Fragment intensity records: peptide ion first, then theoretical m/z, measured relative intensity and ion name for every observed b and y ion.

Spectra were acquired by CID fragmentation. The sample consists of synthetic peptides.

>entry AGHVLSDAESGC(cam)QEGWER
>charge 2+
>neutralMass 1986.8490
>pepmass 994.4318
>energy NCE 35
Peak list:
* 304.162: 3 (y2)
* 365.193: 20 (b4)
* 478.277: 39 (b5)
* 490.241: 5 (y3)
* 512.738: 1 (b11^2+)
* 547.262: 44 (y4)
* 554.727: 1 (y9^2+)
* 565.309: 16 (b6)
* 619.249: 1 (y10^2+)
* 654.767: 2 (y11^2+)
* 656.783: 1 (b13^2+)
* 676.305: 18 (y5)
* 680.336: 36 (b7)
* 712.281: 1 (y12^2+)
* 749.815: 1 (b15^2+)
* 751.373: 31 (b8)
* 755.797: 1 (y13^2+)
* 804.363: 18 (y6)
* 861.873: 5 (y15^2+)
* 880.416: 66 (b9)
* 907.376: 1 (b17^2+)
* 958.913: 8 (y17^2+)
* 964.394: 15 (y7)
* 967.448: 33 (b10)
* 1021.416: 56 (y8)
* 1024.469: 6 (b11)
* 1108.448: 97 (y9)
* 1184.500: 14 (b12)
* 1237.490: 54 (y10)
* 1308.527: 79 (y11)
* 1312.559: 19 (b13)
* 1423.554: 54 (y12)
* 1441.601: 33 (b14)
* 1498.623: 6 (b15)
* 1510.586: 100 (y13)
* 1623.670: 79 (y14)
* 1684.702: 11 (b16)
* 1722.739: 18 (y15)
* 1813.745: 16 (b17)
END

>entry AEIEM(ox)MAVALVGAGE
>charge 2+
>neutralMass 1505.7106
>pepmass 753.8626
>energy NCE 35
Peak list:
* 276.119: 2 (y3)
* 314.171: 2 (b3)
* 333.140: 20 (y4)
* 432.209: 21 (y5)
* 443.214: 2 (b4)
* 545.293: 29 (y6)
* 590.249: 7 (b5)
* 616.330: 100 (y7)
* 715.398: 31 (y8)
* 721.290: 18 (b6)
* 786.436: 9 (y9)
* 792.327: 19 (b7)
* 891.395: 75 (b8)
* 917.476: 6 (y10)
* 962.432: 33 (b9)
* 1064.511: 3 (y11)
* 1075.516: 25 (b10)
* 1174.585: 37 (b11)
* 1193.554: 5 (y12)
* 1231.606: 5 (b12)
* 1302.643: 7 (b13)
* 1306.638: 1 (y13)
* 1359.665: 2 (b14)
* 1435.681: 1 (y14)
END

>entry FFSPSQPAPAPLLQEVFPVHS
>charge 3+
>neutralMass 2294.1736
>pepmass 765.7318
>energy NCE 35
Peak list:
* 243.109: 2 (y2)
* 295.144: 7 (b2)
* 342.177: 1 (y3)
* 343.187: 1 (y6^2+)
* 382.176: 20 (b3)
* 407.708: 1 (y7^2+)
* 439.230: 53 (y4)
* 471.738: 3 (y8^2+)
* 479.229: 1 (b4)
* 566.261: 5 (b5)
* 584.822: 2 (y10^2+)
* 586.298: 65 (y5)
* 633.348: 19 (y11^2+)
* 668.867: 32 (y12^2+)
* 685.367: 24 (y6)
* 694.320: 100 (b6)
* 717.393: 29 (y13^2+)
* 752.912: 3 (y14^2+)
* 791.372: 14 (b7)
* 801.438: 58 (y15^2+)
* 814.409: 22 (y7)
* 862.409: 46 (b8)
* 865.467: 4 (y16^2+)
* 908.983: 6 (y17^2+)
* 942.468: 20 (y8)
* 959.462: 9 (b9)
* 1030.499: 40 (b10)
* 1055.552: 6 (y9)
* 1127.552: 1 (b11)
* 1168.636: 1 (y10)
* 1240.636: 22 (b12)
* 1265.689: 4 (y11)
* 1336.726: 1 (y12)
* 1353.720: 14 (b13)
* 1433.779: 2 (y13)
* 1481.779: 3 (b14)
* 1610.821: 1 (b15)
* 1709.890: 1 (b16)
* 1856.958: 1 (b17)
END

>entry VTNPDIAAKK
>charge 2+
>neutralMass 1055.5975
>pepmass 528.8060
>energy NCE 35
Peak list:
* 201.123: 10 (b2)
* 275.208: 3 (y2)
* 315.166: 6 (b3)
* 323.200: 1 (y6^2+)
* 346.245: 2 (y3)
* 371.727: 6 (y7^2+)
* 412.219: 2 (b4)
* 417.282: 6 (y4)
* 428.748: 100 (y8^2+)
* 455.753: 3 (b9^2+)
* 479.272: 51 (y9^2+)
* 530.366: 1 (y5)
* 640.330: 4 (b6)
* 645.393: 4 (y6)
* 711.367: 1 (b7)
* 742.446: 83 (y7)
* 782.404: 2 (b8)
* 856.489: 42 (y8)
* 910.499: 3 (b9)
* 957.536: 4 (y9)
END

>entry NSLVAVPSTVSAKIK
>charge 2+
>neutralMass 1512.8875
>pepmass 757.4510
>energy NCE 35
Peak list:
* 260.197: 1 (y2)
* 315.166: 10 (b3)
* 388.292: 1 (y3)
* 414.235: 5 (b4)
* 417.258: 1 (y8^2+)
* 459.329: 1 (y4)
* 465.785: 2 (y9^2+)
* 485.272: 12 (b5)
* 515.319: 1 (y10^2+)
* 546.361: 2 (y5)
* 550.837: 2 (y11^2+)
* 584.340: 15 (b6)
* 600.372: 4 (y12^2+)
* 645.429: 1 (y6)
* 656.914: 5 (y13^2+)
* 681.393: 1 (b7)
* 700.430: 4 (y14^2+)
* 746.477: 1 (y7)
* 768.425: 1 (b8)
* 833.509: 1 (y8)
* 869.473: 1 (b9)
* 930.562: 100 (y9)
* 968.541: 1 (b10)
* 1029.630: 21 (y10)
* 1055.573: 1 (b11)
* 1100.667: 36 (y11)
* 1126.610: 1 (b12)
* 1199.736: 10 (y12)
* 1254.705: 1 (b13)
* 1312.820: 1 (y13)
* 1367.789: 4 (b14)
END

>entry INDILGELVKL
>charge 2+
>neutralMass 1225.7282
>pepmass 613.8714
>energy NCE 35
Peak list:
* 228.134: 6 (b2)
* 260.197: 27 (y2)
* 343.161: 25 (b3)
* 456.245: 19 (b4)
* 500.308: 38 (y9^2+)
* 548.324: 100 (b10^2+)
* 557.329: 84 (y10^2+)
* 569.329: 59 (b5)
* 601.392: 8 (y5)
* 658.413: 36 (y6)
* 755.393: 33 (b7)
* 771.497: 38 (y7)
* 868.477: 5 (b8)
* 884.582: 9 (y8)
* 967.546: 59 (b9)
* 999.608: 33 (y9)
* 1113.651: 8 (y10)
END

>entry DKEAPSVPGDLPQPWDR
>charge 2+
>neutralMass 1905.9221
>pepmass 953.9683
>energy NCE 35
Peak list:
* 290.146: 1 (y2)
* 373.172: 1 (b3)
* 441.222: 1 (b9^2+)
* 444.209: 7 (b4)
* 476.225: 1 (y3)
* 541.262: 1 (b5)
* 555.277: 1 (b11^2+)
* 573.278: 10 (y4)
* 590.791: 1 (y10^2+)
* 628.294: 1 (b6)
* 640.325: 2 (y11^2+)
* 667.833: 1 (b13^2+)
* 701.337: 1 (y5)
* 727.362: 24 (b7)
* 732.367: 2 (y13^2+)
* 767.886: 4 (y14^2+)
* 798.389: 15 (y6)
* 809.399: 1 (b15^2+)
* 824.415: 1 (b8)
* 881.436: 2 (b9)
* 896.455: 17 (y16^2+)
* 911.473: 42 (y7)
* 996.463: 24 (b10)
* 1026.500: 1 (y8)
* 1083.522: 3 (y9)
* 1109.547: 8 (b11)
* 1180.575: 100 (y10)
* 1206.600: 1 (b12)
* 1279.643: 4 (y11)
* 1334.659: 9 (b13)
* 1366.675: 3 (y12)
* 1463.728: 40 (y13)
* 1534.765: 6 (y14)
* 1617.791: 1 (b15)
* 1663.807: 2 (y15)
* 1732.818: 7 (b16)
END

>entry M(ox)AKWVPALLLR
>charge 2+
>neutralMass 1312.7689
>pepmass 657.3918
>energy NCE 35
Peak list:
* 219.080: 4 (b2)
* 288.203: 1 (y2)
* 293.208: 1 (y5^2+)
* 341.734: 1 (y6^2+)
* 347.175: 8 (b3)
* 365.191: 1 (b6^2+)
* 391.268: 1 (y7^2+)
* 401.287: 3 (y3)
* 457.252: 1 (b8^2+)
* 484.308: 1 (y8^2+)
* 514.371: 2 (y4)
* 533.254: 16 (b4)
* 548.355: 29 (y9^2+)
* 570.336: 1 (b10^2+)
* 583.874: 2 (y10^2+)
* 585.408: 3 (y5)
* 632.323: 24 (b5)
* 682.461: 100 (y6)
* 729.375: 1 (b6)
* 781.529: 58 (y7)
* 800.412: 1 (b7)
* 913.496: 2 (b8)
* 967.609: 83 (y8)
* 1026.580: 2 (b9)
* 1095.704: 7 (y9)
* 1139.665: 3 (b10)
* 1166.741: 2 (y10)
END

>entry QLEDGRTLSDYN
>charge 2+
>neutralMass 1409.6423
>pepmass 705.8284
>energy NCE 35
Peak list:
* 242.150: 23 (b2)
* 296.124: 33 (y2)
* 350.175: 4 (b6^2+)
* 371.193: 18 (b3)
* 411.151: 13 (y3)
* 457.241: 4 (b8^2+)
* 463.222: 12 (y8^2+)
* 486.219: 10 (b4)
* 498.183: 38 (y4)
* 500.757: 5 (b9^2+)
* 520.736: 13 (y9^2+)
* 543.241: 9 (b5)
* 558.270: 32 (b10^2+)
* 585.257: 26 (y10^2+)
* 611.267: 22 (y5)
* 639.802: 100 (b11^2+)
* 641.799: 24 (y11^2+)
* 699.342: 9 (b6)
* 712.315: 2 (y6)
* 800.390: 9 (b7)
* 868.416: 9 (y7)
* 913.474: 35 (b8)
* 925.437: 47 (y8)
* 1000.506: 13 (b9)
* 1040.464: 69 (y9)
* 1115.533: 24 (b10)
* 1169.507: 63 (y10)
* 1278.596: 4 (b11)
* 1282.591: 1 (y11)
END

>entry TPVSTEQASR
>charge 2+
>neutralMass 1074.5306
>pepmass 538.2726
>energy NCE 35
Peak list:
* 175.119: 2 (y1)
* 199.108: 8 (b2)
* 262.151: 6 (y2)
* 295.648: 1 (y5^2+)
* 298.176: 29 (b3)
* 333.188: 8 (y3)
* 346.172: 2 (y6^2+)
* 385.208: 9 (b4)
* 389.688: 1 (y7^2+)
* 461.247: 17 (y4)
* 486.256: 2 (b5)
* 487.749: 68 (y9^2+)
* 590.289: 22 (y5)
* 615.298: 4 (b6)
* 691.337: 40 (y6)
* 743.357: 6 (b7)
* 778.369: 100 (y7)
* 814.394: 3 (b8)
* 877.437: 40 (y8)
* 901.426: 1 (b9)
* 974.490: 2 (y9)
END